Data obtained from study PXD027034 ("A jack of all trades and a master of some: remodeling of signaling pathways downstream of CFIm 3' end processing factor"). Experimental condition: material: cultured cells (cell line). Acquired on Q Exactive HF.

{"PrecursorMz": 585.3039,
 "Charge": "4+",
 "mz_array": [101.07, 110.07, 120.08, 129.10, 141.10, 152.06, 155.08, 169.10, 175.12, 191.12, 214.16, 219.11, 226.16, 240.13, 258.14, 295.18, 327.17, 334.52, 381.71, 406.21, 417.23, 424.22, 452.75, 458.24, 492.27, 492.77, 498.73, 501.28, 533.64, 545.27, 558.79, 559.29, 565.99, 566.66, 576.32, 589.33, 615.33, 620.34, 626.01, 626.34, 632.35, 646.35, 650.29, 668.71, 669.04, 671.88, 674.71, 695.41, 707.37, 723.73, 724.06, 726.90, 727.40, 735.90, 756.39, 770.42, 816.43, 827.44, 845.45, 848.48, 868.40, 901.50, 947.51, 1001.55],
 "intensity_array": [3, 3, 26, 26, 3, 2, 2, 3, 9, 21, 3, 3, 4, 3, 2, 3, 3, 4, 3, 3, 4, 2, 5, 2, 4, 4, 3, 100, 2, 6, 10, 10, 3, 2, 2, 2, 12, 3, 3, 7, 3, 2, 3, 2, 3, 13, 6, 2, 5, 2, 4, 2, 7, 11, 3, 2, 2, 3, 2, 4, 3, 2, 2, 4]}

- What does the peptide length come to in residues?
  The peptide has 21 residues.

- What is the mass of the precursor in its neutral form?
  Computed: 2337.186 Da. Method: (m/z − 1.00728) × 4.

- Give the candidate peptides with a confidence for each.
  - AFKES(ph)PKQILDPAASVTGSRR, 99%

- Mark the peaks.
  175.12  y1
576.32  y5
381.71  y7 2+
417.23  y8 2+
452.75  y9 2+
1001.55  y10
501.28  y10 2+
334.52  y10 3+
558.79  y11 2+
615.33  y12 2+
671.88  y13 2+
735.90  y14 2+
533.64  y15 3+
848.48  y16 2+
565.99  y16 3+
707.37  y19 3+
756.39  y20 3+
219.11  b2
868.40  b7
498.73  b8 2+
559.29  y5-NH3
816.43  y8-NH3
492.27  y10-H2O 2+
492.77  y10-NH3 2+
726.90  y14-H2O 2+
727.40  y14-NH3 2+
947.51  y18-H3PO4 2+
458.24  b4-H2O
545.27  b5-H3PO4
770.42  b7-H3PO4
620.34  b11-H3PO4 2+
191.12  a2
141.10  internal PA-CO
169.10  internal PA
226.16  internal PK
240.13  internal PAA
258.14  internal KE
327.17  internal PAAS
695.41  internal PKQILD
101.07  imm. Q
120.08  imm. F

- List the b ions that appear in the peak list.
  b2, b7 and b8.

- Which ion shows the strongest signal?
  What appears at m/z 501.28 is y10 2+, namely the last 10 residues (PAASVTGSRR), charge 2+.

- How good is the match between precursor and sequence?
  Expected m/z 585.3033; deviation +1.0 ppm.

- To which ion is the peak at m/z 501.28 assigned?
  The peak at m/z 501.28 belongs to y10 2+, i.e. the last 10 residues (PAASVTGSRR), charge 2+.